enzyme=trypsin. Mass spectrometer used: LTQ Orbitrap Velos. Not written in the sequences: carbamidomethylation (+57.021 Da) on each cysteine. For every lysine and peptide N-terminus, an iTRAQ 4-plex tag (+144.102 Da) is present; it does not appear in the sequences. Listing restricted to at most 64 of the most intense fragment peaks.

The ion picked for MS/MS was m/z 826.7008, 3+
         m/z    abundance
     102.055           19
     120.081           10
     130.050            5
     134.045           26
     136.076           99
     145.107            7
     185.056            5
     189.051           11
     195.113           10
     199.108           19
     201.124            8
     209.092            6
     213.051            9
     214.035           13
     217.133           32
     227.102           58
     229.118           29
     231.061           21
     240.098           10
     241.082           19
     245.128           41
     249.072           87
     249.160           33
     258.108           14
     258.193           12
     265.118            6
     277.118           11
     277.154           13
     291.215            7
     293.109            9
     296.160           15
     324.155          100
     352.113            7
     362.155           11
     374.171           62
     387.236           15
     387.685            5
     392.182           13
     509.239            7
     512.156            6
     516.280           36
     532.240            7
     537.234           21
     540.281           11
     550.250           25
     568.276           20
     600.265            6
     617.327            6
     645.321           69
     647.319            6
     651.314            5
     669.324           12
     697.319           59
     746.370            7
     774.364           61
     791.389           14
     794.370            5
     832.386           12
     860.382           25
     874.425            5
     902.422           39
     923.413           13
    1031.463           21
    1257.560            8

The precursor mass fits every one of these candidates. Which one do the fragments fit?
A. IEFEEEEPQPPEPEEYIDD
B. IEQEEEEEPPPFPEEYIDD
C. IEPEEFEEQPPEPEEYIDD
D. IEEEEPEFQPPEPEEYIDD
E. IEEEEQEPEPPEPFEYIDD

E, sequence IEEEEQEPEPPEPFEYIDD.

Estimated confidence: 0.99
Matched peaks: 324.16: int PEP, 136.08: imm Y, 249.07: y2, 645.32: b4, 374.17: int EPF, 774.36: b5, 697.32: int PPEPFE, 902.42: b6, 516.28: b3, 134.05: y1, 550.25: int PEPPE, 537.23: int PFEY, 231.06: y2-18, 1031.46: b7, 568.28: int PPEPF, 102.06: imm E, 387.24: b2, 392.18: int YID, 258.19: b1, 362.16: y3, 120.08: imm F, 1257.56: b9, 145.11: cleaved tag, 746.37: a5, 600.27: int PEPFE, 617.33: a4, 874.43: a6